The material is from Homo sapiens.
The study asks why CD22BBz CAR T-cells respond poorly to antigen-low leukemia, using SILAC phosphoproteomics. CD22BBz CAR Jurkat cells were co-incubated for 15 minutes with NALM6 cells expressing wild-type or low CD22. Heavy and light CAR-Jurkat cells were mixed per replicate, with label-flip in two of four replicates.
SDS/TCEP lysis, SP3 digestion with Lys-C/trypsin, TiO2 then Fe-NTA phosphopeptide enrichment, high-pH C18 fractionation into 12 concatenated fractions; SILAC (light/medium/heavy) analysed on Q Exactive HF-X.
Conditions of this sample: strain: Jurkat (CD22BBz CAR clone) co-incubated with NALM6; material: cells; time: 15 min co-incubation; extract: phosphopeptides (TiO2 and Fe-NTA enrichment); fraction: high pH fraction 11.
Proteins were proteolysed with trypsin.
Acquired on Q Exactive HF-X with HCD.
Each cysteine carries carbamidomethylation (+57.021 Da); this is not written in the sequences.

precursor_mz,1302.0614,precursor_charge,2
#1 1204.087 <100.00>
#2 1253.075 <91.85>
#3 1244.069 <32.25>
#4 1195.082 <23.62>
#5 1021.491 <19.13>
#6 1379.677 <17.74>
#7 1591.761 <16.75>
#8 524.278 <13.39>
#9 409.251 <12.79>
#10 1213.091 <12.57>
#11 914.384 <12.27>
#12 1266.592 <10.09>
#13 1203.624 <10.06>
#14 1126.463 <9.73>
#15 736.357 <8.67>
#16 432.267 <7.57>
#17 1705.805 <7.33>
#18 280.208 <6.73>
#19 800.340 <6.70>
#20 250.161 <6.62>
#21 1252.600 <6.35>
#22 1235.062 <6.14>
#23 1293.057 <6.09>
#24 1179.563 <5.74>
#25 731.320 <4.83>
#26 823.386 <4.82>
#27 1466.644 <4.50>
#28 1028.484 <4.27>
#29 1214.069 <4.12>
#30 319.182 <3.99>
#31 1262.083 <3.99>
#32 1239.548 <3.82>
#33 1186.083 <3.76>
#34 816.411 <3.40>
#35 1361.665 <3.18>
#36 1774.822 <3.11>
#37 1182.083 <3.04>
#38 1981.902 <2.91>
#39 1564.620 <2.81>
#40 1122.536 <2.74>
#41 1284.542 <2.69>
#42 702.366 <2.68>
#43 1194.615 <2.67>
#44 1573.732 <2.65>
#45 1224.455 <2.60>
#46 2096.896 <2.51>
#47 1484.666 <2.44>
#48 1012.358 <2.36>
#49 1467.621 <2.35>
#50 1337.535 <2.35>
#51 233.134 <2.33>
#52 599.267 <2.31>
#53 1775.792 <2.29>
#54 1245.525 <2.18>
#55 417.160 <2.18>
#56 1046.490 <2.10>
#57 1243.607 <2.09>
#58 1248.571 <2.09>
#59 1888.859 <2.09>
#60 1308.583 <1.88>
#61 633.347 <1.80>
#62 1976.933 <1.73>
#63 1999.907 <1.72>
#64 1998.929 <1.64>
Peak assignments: 280.208 y2; 409.251 y3; 524.278 y4; 736.357 y6; 823.386 y7; 1021.491 y9; 1122.536 y10; 1179.563 y11; 1266.592 y12; 1379.677 y13; 1591.761 y15; 1705.805 y16; 250.161 b2; 417.160 b3; 731.320 b6; 1012.358 b8; 1337.535 b11; 1248.571 y12-H2O; 1361.665 y13-H2O; 1573.732 y15-H2O; 1774.822 y17-H3PO4; 1888.859 y18-H3PO4; 233.134 b2-NH3; 319.182 b3-H3PO4; 432.267 b4-H3PO4; 599.267 b5-H2O; 633.347 b6-H3PO4; 800.340 b7-H3PO4; 914.384 b8-H3PO4; 1126.463 b10-H3PO4; 1239.548 b11-H3PO4; 1564.620 b14-H2O; 2096.896 b20-H3PO4; 1253.075 precursor-H3PO4++; 1293.057 precursor-H2O++
Ranked matches:
#1 SR[Label:13C(6)]S[Phospho]LSNS[Phospho]NPDISGTPTSPDDEVR[Label:13C(6)] [high, 95%]
PTMs: a heavy SILAC label on R2, phosphorylation on S3, phosphorylation on S7 and a heavy SILAC label on R23; Molecular formula: C85[13C]12H161N31O48P2; Monoisotopic mass: 2602.0988 Da; Mass error: +3.6 ppm; Intensity explained: 55%; Organism: Homo sapiens; Order not fixed by the main ion series: S1-R2, L4-N6, P9-D10, P15-T16, P18-D19, V22-R23